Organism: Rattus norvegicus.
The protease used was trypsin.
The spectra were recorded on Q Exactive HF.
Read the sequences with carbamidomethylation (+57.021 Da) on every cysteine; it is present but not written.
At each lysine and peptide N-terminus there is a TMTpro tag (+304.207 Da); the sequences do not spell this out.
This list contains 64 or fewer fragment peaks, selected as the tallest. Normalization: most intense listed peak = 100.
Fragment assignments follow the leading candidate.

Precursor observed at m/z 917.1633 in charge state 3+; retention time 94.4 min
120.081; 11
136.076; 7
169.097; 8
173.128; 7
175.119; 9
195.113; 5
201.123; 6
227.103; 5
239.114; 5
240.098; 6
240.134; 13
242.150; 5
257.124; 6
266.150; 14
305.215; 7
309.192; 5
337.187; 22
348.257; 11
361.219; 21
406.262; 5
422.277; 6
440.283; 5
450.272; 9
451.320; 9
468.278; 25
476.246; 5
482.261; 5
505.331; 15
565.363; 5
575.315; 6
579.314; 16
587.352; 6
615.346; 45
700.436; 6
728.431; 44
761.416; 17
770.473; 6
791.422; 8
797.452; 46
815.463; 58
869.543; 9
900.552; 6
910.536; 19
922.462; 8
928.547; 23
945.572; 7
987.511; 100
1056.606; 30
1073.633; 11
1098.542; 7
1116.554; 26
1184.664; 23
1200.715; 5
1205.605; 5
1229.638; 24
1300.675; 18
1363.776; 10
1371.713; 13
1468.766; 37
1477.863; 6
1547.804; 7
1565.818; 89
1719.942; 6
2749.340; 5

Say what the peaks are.
175.119 (y_1); 361.219 (y_3); 476.246 (y_4); 575.315 (y_5); 761.416 (y_7); 987.511 (y_9); 1116.554 (y_10); 1229.638 (y_11); 1300.675 (y_12); 1371.713 (y_13); 1468.766 (y_14); 1565.818 (y_15); 468.278 (b_1); 615.346 (b_2); 728.431 (b_3); 815.463 (b_4); 928.547 (b_5); 1056.606 (b_6); 1184.664 (b_7); 1098.542 (y_10-18); 1547.804 (y_15-18); 797.452 (b_4-18); 910.536 (b_5-18); 440.283 (a_1); 587.352 (a_2); 700.436 (a_3); 900.552 (a_5); 169.097 (internal-PA); 173.128 (internal-IS-28); 195.113 (internal-PP); 201.123 (internal-IS); 227.103 (internal-EP); 240.134 (internal-PAA); 242.150 (internal-LQ); 257.124 (internal-QQ); 266.150 (internal-PPA); 337.187 (internal-PPAA); 450.272 (internal-PPAAL); 482.261 (internal-PAALE); 579.314 (internal-PPAALE); 120.081 (imm F); 136.076 (imm Y); 305.215 (tag ion)

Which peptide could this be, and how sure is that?
* YFISLQQPPAALEPESVVDVSR	99%

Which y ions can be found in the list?
y1, y3, y4, y5, y7, y9, y10, y11, y12, y13, y14 and y15.

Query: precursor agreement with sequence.
Error in ppm: +0.8 (calculated m/z 917.1626).

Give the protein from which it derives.
Ring finger protein 25 (Rnf25, A0ABK0LA20), residues 257 to 278.

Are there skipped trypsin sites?
No site was missed.